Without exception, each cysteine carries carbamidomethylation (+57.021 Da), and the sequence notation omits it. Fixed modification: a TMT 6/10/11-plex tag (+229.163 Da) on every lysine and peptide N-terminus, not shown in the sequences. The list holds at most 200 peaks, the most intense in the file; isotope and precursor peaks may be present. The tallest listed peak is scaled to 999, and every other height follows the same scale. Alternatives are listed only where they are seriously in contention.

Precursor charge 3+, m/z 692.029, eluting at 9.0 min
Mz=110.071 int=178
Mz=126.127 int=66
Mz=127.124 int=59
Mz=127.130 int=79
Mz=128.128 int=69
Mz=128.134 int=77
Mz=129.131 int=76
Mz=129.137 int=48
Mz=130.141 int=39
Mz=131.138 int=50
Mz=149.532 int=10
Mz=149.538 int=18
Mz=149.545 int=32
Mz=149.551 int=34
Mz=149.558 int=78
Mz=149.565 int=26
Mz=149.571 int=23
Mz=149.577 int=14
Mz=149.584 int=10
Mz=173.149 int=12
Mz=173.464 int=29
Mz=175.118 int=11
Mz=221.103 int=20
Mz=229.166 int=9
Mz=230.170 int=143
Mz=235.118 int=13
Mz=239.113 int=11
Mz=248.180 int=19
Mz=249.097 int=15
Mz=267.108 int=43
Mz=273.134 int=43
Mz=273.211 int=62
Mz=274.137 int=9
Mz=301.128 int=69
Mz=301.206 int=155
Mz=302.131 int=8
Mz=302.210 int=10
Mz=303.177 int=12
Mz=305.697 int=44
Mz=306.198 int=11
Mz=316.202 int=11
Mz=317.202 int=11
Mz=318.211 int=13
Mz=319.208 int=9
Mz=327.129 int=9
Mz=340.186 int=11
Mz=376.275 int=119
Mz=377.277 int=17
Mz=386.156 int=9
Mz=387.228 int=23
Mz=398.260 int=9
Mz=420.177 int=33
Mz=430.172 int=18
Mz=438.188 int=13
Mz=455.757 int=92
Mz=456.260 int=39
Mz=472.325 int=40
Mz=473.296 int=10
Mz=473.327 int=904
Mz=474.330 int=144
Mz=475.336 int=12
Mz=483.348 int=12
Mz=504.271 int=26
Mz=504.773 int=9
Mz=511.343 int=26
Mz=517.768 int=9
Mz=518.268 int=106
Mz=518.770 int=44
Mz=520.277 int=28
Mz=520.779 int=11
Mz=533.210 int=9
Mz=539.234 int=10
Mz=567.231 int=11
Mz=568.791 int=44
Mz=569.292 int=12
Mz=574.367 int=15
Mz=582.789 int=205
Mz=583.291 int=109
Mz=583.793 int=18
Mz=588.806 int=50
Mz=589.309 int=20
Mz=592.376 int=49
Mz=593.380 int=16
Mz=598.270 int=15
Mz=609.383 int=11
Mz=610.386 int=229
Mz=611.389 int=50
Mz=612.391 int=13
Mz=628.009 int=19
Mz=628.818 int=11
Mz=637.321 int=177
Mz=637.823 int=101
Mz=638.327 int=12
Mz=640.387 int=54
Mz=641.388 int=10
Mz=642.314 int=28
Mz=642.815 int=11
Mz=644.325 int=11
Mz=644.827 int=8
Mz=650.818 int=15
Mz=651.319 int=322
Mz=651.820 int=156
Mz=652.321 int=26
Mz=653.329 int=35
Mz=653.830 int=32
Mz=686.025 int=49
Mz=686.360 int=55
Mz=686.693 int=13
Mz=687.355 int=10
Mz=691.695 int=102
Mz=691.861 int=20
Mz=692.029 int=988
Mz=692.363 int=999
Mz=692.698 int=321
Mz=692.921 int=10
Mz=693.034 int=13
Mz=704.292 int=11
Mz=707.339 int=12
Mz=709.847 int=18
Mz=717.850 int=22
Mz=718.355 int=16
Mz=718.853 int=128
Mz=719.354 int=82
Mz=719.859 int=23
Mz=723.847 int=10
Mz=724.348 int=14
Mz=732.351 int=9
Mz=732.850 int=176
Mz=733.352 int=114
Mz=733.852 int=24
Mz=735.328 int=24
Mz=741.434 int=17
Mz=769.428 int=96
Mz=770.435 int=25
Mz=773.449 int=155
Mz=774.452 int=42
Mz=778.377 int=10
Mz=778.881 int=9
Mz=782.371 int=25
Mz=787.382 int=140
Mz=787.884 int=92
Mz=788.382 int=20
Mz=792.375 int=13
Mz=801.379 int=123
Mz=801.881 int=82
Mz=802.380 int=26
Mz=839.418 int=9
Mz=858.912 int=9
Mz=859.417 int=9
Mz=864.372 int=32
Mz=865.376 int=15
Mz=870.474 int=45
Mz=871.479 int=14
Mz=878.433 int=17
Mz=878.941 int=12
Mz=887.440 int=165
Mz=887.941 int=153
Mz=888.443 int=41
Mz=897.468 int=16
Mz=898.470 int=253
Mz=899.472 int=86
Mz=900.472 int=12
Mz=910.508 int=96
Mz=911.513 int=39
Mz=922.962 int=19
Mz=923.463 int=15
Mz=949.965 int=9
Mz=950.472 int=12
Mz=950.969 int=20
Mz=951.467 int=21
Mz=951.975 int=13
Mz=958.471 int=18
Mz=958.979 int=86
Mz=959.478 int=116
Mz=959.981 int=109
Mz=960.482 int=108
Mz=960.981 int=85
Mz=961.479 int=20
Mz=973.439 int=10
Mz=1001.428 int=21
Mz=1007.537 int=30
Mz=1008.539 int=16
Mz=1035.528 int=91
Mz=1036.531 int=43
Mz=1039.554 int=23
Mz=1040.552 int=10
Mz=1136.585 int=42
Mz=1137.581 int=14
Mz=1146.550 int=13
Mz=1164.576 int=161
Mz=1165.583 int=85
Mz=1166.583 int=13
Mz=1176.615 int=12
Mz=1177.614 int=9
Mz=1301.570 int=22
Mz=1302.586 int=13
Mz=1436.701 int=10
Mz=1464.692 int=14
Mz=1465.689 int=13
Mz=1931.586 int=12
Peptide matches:
1. APIEEEHEHYHPK [almost certain, 99%]
Mods: only the fixed ones
Formula: C88[13C]8H142N22[15N]2O27
Calculated monoisotopic mass: 2073.0685 Da
Bonds covered: 12 of 12
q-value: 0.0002
Protein's organism: Chaetomium thermophilum
Ions assigned: immonium H (110.071); reporter (126.127); reporter (127.124); reporter (127.130); reporter (128.128); reporter (128.134); reporter (129.131); reporter (129.137); reporter (130.141); reporter (131.138); cleaved tag (230.170); internal-HP (235.118); internal-EH-28 (239.113); internal-EH-18 (249.097); internal-EH (267.108); internal-HY-28 (273.134); a1 (273.211); internal-HY-28 M+1 (274.137); internal-HY (301.128); b1 (301.206); internal-HY M+1 (302.131); b1 M+1 (302.210); y3^2 (305.697); y3^2 M+1 (306.198); internal-PIE (340.186); y1 (376.275); y1 M+1 (377.277); y4^2 (387.228); b2 (398.260); internal-EHY (430.172); internal-HYH (438.188); y5^2 (455.757); y5^2 M+1 (456.260); y2 (473.327); y2 M+1 (474.330); y2 M+2 (475.336); a3 (483.348); b3 (511.343); b7^2 (518.268); b7^2 M+1 (518.770); y6^2 (520.277); y6^2 M+1 (520.779); internal-EHEH (533.210); internal-HEHY (567.231); b8^2 (582.789); b8^2 M+1 (583.291); b8^2 M+2 (583.793); y7^2 (588.806); y7^2 M+1 (589.309); y3-18 (592.376); y3-18 M+1 (593.380); internal-PIEEE (598.270); y3 (610.386); y3 M+1 (611.389); a4 (612.391); b4 (640.387); b4 M+1 (641.388); b9-18^2 (642.314); b9-18^2 M+1 (642.815); y8-18^2 (644.325); y8-18^2 M+1 (644.827); b9^2 (651.319); b9^2 M+1 (651.820); b9^2 M+2 (652.321); y8^2 (653.329); y8^2 M+1 (653.830); precursor-18^3 (686.025); precursor-18^3 M+1 (686.360); precursor-18^3 M+2 (686.693); precursor^3 (692.029); precursor^3 M+1 (692.363); precursor^3 M+2 (692.698); precursor^3 M+3 (693.034); y9^2 (717.850); y9^2 M+1 (718.355); b10-18^2 (723.847); b10-18^2 M+1 (724.348); b10^2 (732.850); b10^2 M+1 (733.352); b10^2 M+2 (733.852); internal-PIEEEH (735.328); a5 (741.434); b5 (769.428); b5 M+1 (770.435); y4 (773.449); y4 M+1 (774.452); y10^2 (782.371); b11-18^2 (792.375); b11^2 (801.379); b11^2 M+1 (801.881); b11^2 M+2 (802.380); a6 (870.474); a6 M+1 (871.479); y12-18^2 (878.433); y12-18^2 M+1 (878.941); y12^2 (887.440); y12^2 M+1 (887.941); y12^2 M+2 (888.443); b6 (898.470); b6 M+1 (899.472); b6 M+2 (900.472); y5 (910.508); y5 M+1 (911.513); a7 (1007.537); a7 M+1 (1008.539); b7 (1035.528); b7 M+1 (1036.531); y6 (1039.554); y6 M+1 (1040.552); b8-18 (1146.550); b8 (1164.576); b8 M+1 (1165.583); b8 M+2 (1166.583); y7 (1176.615); y7 M+1 (1177.614); a10 (1436.701); b10 (1464.692); b10 M+1 (1465.689)

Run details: Species sampled: Thermochaetoides thermophila. The sample: strain: CGMCC 3.17990; material: mycelium; medium: CCM medium; time: 3 days growth; temperature: 30, 50 and 55 °C mixed in one TMT set; fraction: 3. Enzyme: trypsin. Instrument: Q Exactive Plus; fragmentation: HCD.